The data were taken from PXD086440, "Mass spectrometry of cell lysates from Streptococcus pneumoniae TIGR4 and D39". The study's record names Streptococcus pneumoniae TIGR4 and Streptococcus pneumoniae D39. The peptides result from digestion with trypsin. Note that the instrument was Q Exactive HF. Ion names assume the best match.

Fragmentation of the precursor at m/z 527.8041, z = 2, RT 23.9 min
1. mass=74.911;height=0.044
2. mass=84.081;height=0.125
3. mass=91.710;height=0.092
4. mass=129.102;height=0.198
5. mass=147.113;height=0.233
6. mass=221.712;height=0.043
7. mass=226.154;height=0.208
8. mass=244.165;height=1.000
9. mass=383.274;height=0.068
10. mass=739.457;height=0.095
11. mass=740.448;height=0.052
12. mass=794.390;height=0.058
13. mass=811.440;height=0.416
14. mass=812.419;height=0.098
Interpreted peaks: 147.113 -> y1 | 244.165 -> y2 | 383.274 -> b3 | 811.440 -> b7 | 129.102 -> y1-H2O | 226.154 -> y2-H2O | 84.081 -> K-NH3 immonium
Peptide call: RLIANQDPK, high
Elemental formula: C45H79N15O14 | Calculated mass: 1053.5931 Da | Precursor error: +0.5 ppm | Intensity explained: 82% | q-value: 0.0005 | Source protein: DNA-directed RNA polymerase subunit beta' (rpoC, Q04IK7) | Taxon: Streptococcus pneumoniae | Neutral mass: 1053.594 Da